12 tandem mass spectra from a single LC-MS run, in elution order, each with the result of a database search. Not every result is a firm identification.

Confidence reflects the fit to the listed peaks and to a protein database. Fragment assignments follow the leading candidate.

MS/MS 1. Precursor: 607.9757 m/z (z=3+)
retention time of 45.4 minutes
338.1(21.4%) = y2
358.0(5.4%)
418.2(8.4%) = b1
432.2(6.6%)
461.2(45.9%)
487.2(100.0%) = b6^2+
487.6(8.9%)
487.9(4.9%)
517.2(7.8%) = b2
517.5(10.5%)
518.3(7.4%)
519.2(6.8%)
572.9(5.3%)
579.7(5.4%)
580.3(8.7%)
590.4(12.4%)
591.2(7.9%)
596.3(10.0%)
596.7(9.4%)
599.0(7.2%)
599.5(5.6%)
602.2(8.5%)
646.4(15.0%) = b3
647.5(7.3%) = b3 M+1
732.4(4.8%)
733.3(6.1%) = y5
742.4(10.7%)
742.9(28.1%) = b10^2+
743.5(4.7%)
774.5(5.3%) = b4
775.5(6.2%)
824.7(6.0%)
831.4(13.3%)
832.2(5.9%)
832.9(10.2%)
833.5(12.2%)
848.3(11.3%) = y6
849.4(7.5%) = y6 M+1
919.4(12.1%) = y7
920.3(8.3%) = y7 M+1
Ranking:
1) [TMTpro]-IVEQQADEHEYR via the M+1 peak (high)
Elemental formula: C72[13C]7H122N20[15N]2O27

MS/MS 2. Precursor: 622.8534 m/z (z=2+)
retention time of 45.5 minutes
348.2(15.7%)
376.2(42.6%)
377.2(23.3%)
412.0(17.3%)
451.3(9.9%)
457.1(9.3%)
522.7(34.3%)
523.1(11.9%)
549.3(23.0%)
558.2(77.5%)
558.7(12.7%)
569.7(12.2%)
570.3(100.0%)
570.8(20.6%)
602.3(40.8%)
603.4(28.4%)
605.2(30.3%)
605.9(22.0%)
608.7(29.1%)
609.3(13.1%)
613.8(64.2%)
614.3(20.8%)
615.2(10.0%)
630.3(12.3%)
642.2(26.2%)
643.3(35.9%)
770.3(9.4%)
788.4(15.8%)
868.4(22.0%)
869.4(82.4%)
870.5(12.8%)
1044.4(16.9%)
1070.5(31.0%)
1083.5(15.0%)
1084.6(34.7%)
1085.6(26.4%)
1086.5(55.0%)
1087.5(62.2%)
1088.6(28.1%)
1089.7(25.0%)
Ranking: no confident match

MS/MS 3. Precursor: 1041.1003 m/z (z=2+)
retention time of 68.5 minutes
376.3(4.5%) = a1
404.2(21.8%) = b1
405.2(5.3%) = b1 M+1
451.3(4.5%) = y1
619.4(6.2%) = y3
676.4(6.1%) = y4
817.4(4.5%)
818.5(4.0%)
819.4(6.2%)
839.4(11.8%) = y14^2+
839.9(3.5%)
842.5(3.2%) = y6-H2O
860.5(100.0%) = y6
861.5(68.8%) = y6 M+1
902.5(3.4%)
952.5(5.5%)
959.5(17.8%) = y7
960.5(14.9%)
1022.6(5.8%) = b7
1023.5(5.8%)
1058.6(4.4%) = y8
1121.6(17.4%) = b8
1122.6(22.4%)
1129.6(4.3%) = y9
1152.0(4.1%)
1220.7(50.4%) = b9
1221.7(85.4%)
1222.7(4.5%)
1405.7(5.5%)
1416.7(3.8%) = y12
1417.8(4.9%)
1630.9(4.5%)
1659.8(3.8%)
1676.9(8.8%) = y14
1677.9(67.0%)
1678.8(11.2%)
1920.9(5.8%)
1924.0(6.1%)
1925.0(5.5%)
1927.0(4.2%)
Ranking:
1) [TMTpro]-VPYGTEAVVPSGPAK[TMTpro] via the M+1 peak (high)
Elemental formula: C83[13C]14H156N18[15N]4O27

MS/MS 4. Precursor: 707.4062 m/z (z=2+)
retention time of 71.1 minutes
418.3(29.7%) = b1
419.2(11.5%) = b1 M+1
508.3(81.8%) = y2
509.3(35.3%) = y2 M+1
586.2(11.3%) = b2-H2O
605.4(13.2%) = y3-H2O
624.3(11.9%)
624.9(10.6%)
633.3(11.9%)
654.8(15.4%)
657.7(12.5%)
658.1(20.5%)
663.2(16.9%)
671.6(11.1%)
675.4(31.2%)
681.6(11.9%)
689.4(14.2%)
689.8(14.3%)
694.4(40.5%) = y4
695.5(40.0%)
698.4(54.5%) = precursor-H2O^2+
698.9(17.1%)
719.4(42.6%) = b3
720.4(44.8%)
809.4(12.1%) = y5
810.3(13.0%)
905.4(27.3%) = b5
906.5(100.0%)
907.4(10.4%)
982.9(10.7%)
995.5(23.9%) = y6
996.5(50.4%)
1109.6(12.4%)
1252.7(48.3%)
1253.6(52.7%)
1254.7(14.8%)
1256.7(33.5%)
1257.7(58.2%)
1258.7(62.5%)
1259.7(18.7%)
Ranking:
1) [TMTpro]-LWDADGK[TMTpro] via the M+1 peak (fairly high)
Elemental formula: C52[13C]14H103N11[15N]4O18

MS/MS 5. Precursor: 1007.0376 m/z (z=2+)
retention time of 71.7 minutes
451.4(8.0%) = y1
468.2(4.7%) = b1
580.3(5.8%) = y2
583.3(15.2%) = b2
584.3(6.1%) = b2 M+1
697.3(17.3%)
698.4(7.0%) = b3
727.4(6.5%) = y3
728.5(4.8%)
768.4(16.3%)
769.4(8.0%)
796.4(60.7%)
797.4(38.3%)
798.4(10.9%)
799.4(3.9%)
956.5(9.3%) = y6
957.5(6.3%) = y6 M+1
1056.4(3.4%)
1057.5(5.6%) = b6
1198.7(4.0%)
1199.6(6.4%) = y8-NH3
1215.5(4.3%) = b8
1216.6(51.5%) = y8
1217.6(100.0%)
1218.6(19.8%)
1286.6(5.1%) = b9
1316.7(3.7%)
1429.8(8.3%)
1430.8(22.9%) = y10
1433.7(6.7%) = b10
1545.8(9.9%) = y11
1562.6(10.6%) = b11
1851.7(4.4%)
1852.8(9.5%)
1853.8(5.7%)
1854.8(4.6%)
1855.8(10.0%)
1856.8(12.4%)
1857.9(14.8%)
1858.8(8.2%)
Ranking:
1) [TMTpro]-YDN[Deamidated]VPYGTAFEK[TMTpro] (fairly high)
Elemental formula: C81[13C]14H139N15[15N]4O28; Mass error: +10.8 ppm

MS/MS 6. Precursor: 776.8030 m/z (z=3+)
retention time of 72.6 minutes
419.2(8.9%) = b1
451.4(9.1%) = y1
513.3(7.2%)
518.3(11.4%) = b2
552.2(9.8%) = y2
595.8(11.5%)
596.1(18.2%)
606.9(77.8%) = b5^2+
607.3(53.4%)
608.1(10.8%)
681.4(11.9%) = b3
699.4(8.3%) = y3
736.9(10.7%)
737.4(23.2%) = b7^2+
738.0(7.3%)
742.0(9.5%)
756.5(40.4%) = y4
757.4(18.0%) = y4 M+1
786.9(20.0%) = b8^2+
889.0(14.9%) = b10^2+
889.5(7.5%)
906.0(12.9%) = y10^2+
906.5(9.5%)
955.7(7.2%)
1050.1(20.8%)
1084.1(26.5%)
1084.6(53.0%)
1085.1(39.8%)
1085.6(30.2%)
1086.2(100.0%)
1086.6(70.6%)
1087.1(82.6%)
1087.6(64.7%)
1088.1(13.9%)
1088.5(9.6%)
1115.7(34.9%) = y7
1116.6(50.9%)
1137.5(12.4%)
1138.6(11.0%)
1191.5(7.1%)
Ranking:
1) [TMTpro]-NVYVK[TMTpro]PYVGFTK[TMTpro] via the M+1 peak (high)
Elemental formula: C93[13C]21H178N18[15N]6O26

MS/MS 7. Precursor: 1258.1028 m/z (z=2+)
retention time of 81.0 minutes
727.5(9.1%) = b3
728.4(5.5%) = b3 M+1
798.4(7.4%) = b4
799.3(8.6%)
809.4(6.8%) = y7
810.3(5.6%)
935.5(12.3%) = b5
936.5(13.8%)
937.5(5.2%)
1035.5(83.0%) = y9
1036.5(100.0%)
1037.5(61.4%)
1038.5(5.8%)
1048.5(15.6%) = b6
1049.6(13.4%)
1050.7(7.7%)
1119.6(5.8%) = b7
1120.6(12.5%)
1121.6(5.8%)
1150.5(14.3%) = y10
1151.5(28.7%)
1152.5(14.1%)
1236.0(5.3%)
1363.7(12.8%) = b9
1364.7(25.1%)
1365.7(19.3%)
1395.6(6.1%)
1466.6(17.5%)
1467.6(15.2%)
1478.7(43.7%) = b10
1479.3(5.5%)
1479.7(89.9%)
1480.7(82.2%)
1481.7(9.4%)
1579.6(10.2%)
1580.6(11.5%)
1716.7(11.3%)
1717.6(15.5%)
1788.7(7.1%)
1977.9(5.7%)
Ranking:
1) [TMTpro]-QFFAHLAEDDPEAAETFDR via the M+2 peak (high)
Elemental formula: C106[13C]7H162N26[15N]2O37

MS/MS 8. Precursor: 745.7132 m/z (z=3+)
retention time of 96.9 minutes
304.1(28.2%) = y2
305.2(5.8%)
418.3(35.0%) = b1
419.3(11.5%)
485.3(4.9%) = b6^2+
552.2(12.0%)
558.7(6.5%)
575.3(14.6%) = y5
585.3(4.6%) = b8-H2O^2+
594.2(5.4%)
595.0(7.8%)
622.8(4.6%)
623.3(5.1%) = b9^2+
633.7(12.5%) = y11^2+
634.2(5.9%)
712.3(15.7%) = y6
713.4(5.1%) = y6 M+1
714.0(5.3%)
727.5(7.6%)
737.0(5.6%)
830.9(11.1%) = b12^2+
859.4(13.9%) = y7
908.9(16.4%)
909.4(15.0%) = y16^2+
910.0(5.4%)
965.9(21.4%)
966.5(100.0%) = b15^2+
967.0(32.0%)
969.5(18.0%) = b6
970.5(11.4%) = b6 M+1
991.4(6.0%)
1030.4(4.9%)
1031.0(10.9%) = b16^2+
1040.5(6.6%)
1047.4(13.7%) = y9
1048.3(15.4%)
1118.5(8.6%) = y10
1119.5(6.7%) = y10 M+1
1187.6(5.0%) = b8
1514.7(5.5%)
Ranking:
1) [TMTpro]-LPPELDFAGMFHGVDER via the M+1 peak (high)
Elemental formula: C95[13C]7H153N23[15N]2O29S

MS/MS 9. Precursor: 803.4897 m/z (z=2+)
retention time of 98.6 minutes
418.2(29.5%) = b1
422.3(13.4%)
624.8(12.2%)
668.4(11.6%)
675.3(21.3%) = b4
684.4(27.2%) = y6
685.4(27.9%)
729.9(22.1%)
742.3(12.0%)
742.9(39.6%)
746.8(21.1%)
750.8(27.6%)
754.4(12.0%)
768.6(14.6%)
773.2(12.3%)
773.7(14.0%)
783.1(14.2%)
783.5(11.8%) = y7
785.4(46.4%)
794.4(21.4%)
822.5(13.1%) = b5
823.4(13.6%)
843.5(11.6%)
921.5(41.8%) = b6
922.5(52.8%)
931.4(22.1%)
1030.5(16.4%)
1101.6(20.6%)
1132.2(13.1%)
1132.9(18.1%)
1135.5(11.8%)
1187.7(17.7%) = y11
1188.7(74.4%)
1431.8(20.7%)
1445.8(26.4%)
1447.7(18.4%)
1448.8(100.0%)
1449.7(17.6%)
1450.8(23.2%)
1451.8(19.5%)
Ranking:
1) [TMTpro]-LSAVFVPLIGER via the M+1 peak (medium)

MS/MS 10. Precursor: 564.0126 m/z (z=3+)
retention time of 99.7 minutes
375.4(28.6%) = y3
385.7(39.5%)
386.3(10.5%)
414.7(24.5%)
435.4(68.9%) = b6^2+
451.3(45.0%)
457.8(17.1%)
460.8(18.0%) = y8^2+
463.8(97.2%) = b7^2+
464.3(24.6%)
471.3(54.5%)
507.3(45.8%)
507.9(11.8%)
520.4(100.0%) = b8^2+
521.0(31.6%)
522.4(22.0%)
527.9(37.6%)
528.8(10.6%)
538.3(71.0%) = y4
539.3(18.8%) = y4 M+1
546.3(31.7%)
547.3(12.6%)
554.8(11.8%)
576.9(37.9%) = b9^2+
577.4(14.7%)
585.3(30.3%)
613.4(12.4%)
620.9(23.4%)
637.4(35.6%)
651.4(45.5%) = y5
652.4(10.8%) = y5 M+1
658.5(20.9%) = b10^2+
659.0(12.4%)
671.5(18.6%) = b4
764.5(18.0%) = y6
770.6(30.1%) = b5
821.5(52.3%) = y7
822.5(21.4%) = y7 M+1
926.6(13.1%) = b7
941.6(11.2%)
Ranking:
1) [TMTpro]-VPLGVVGIIYEAR (high)
Elemental formula: C73[13C]7H133N17[15N]2O20; Mass error: +0.6 ppm

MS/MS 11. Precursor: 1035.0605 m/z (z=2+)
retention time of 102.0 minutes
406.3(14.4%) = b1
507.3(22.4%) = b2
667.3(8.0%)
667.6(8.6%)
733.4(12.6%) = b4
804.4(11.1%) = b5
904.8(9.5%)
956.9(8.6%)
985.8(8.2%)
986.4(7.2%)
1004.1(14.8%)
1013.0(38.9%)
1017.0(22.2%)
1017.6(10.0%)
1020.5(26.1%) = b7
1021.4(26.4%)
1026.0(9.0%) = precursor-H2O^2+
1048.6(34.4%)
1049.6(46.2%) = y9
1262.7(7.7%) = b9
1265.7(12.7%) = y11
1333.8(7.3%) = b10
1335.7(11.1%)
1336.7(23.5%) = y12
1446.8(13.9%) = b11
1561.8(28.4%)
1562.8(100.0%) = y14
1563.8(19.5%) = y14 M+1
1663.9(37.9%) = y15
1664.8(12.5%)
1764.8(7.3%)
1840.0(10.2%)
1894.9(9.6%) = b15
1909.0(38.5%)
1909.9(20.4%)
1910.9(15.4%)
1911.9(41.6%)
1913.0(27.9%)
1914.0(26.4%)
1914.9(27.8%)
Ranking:
1) [TMTpro]-TTPEATDLQ[Deamidated]ALFAVMR (medium)

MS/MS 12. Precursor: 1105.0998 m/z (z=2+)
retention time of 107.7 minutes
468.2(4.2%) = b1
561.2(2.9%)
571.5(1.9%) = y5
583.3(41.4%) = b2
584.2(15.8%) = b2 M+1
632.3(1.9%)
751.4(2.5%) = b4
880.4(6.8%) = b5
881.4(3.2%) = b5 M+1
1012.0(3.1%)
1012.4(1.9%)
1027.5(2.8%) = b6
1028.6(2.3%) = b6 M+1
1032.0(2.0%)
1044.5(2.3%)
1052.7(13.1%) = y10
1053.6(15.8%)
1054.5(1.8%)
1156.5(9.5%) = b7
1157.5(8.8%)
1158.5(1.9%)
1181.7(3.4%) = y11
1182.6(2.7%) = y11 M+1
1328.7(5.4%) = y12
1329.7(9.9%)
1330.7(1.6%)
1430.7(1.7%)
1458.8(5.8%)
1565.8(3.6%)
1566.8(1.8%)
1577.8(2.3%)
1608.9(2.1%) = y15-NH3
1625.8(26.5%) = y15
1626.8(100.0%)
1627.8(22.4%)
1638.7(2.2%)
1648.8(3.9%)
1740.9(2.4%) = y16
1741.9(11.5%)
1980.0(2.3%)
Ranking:
1) [TMTpro]-YDPAEFEPALAELLAVR via the M+1 peak (fairly high)
Elemental formula: C96[13C]7H159N21[15N]2O30

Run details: Species of origin: Streptomyces formicae. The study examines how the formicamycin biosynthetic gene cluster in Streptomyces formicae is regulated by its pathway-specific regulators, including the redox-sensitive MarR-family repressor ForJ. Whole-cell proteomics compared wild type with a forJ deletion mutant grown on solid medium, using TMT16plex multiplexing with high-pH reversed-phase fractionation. Sample details: material: whole-cell biomass; medium: SFM agar; time: 5 days growth. The protease used was trypsin. Measured on Orbitrap Eclipse (CID). Fragment tolerance: 0.5 m/z.